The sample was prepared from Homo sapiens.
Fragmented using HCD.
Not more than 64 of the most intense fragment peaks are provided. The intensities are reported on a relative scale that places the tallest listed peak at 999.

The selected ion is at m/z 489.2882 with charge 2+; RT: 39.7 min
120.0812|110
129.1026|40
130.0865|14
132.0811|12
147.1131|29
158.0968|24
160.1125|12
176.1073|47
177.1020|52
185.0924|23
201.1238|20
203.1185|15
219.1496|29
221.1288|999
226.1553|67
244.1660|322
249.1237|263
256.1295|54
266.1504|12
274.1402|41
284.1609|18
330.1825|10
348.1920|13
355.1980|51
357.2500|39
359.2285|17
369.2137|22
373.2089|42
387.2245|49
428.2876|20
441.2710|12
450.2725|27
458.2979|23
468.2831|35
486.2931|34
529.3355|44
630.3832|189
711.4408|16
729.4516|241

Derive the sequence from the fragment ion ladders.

From precursor m/z 489.2882 and charge 2+, the neutral mass comes to 976.562 Da.

y series | from C-terminus | start H2O + H+ (19.018):
y1 147.1131: +128.0953 = K
y2 244.1660: +97.0529 = P
y3 357.2500: +113.0840 = L/I
y4 428.2876: +71.0376 = A
y5 529.3355: +101.0479 = T
y6 630.3832: +101.0477 = T
y7 729.4516: +99.0684 = V
Going from the last y ion to the whole peptide (MH+): 248.12 = maybe F + T; order not shown

b series (read from the N-terminus; start 1.007, a proton):
b2 249.1237: +248.1164 = maybe F + T; order not shown
b3 348.1920: +99.0683 = V

So far the sequence reads [248.1164]VTTALPK, with masses in place of the unread parts. L is written for L/I.

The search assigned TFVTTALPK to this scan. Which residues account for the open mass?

248.1164 Da is TF, whose residues add up to 248.116.
Whole peptide: calculated 976.559 Da, measured 976.562.

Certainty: secure, 99%
Assignments: 147.1131 -> y1, 244.1660 -> y2, 357.2500 -> y3, 428.2876 -> y4, 529.3355 -> y5, 630.3832 -> y6, 729.4516 -> y7, 249.1237 -> b2, 348.1920 -> b3, 129.1026 -> y1-H2O, 130.0865 -> y1-NH3, 226.1553 -> y2-H2O, 711.4408 -> y7-H2O, 330.1825 -> b3-H2O, 221.1288 -> a2, 201.1238 -> internal-VT, 256.1295 -> internal-TTA-H2O, 274.1402 -> internal-TTA, 373.2089 -> internal-VTTA, 387.2245 -> internal-TTAL, 120.0812 -> imm F